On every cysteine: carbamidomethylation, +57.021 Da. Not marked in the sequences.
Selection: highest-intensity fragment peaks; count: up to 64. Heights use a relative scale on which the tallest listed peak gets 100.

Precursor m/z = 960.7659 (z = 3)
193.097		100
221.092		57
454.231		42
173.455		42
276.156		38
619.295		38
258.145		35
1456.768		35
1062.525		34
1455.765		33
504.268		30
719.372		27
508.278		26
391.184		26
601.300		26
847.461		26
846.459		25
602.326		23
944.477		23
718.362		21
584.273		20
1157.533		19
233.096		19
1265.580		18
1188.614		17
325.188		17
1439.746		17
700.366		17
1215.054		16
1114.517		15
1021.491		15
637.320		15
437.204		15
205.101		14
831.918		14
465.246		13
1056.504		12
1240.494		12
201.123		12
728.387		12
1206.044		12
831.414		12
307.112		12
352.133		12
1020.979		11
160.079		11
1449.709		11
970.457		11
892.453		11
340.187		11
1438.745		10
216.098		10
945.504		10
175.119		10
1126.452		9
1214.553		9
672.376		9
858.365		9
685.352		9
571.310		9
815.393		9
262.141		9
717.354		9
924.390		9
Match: GYMTNSDATYDAMRN[+0.9840]NIDKVDIDEK
Estimated probability: 0.85
Other contenders: GYMTNSDATYDAMRNN[+0.9840]IDKVDIDEK 0.10
Formula: C119H186N32O47S2
Theoretical neutral mass: 2879.2590 Da
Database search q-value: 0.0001
Order not fixed by the main ion series: G1-Y2, S6-D7, Y10-D11, A12-N15, N16-D18, E24-K25
Peak labels, assuming the first: a2 (193.097); b2 (221.092); y2-H2O (258.145); y2 (276.156); b3 (352.133); y3 (391.184); y4 (504.268); y5 (619.295); y6 (718.362); y14^2 (831.414); y14^2 M+1 (831.918); y7 (846.459); y7 M+1 (847.461); y16^2 (970.457); y17^2 (1020.979); y18^2 (1056.504); y20^2 (1157.533); y10 (1188.614); y21-NH3^2 (1206.044); y21^2 (1214.553); y21^2 M+1 (1215.054)

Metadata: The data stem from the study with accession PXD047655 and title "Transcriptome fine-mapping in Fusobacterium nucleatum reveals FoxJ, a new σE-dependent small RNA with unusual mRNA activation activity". This one is from Fusobacterium nucleatum subsp. nucleatum ATCC 23726. Sample conditions: strain: ATCC 23726; material: cells; genome: NZ_CP028109.1. For digestion, trypsin was used. The mass spectrometer used was Orbitrap Fusion, with HCD as the fragmentation method.